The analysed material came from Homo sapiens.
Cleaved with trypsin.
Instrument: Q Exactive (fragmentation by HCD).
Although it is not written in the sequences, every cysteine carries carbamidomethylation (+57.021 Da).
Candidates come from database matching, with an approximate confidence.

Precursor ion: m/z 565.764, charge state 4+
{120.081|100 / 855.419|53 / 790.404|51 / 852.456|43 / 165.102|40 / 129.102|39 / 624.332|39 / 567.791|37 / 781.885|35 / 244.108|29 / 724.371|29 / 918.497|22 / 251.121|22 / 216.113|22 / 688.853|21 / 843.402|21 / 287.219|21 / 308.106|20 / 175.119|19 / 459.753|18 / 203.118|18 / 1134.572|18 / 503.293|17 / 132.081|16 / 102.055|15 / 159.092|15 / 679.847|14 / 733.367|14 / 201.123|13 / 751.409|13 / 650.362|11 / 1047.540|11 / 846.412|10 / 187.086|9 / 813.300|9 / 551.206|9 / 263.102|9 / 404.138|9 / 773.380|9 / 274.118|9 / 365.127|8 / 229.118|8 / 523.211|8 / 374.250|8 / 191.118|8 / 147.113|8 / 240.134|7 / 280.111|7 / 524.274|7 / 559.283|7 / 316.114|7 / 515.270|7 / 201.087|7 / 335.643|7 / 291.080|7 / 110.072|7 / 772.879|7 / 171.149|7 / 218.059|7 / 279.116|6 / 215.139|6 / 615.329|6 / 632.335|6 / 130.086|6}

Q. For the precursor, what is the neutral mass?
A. It comes to 2259.027 Da, via (m/z − 1.00728) × 4.

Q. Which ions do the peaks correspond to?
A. immonium F 120.081; y15 2+ 855.419; y7 790.404; y11 2+ 624.332; y10 2+ 567.791; y14 2+ 781.885; int(GW) 244.108; y13 2+ 724.371; y8 918.497; int(GW-CO) 216.113; y12 2+ 688.853; b2 308.106; y1 175.119; y8 2+ 459.753; y10 1134.572; y4 503.293; immonium E 102.055; immonium W 159.092; y12-H2O 2+ 679.847; int(LS) 201.123; y9 1047.540; y15-H2O 2+ 846.412; b6 813.300; b4 551.206; int(FD) 263.102; int(CGW) 404.138; y7-NH3 773.380; b3 365.127; a4 523.211; y3 374.250; a2 280.111; y9 2+ 524.274; int(DAE) 316.114; y9-H2O 2+ 515.270; int(AE) 201.087; y14-H2O 2+ 772.879; int(CG) 218.059; y11-H2O 2+ 615.329; y5 632.335

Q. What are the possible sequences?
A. FCGWFDAELSEKGTEEAKR (0.99)

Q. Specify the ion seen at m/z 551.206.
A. m/z 551.206: b4, the first 4 residues (FCGW), charge 1+.

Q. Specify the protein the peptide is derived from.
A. Phosphoglycerate mutase 2 (PGAM2, P15259), residues 22 to 40.

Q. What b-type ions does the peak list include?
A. b2, b3, b4 and b6.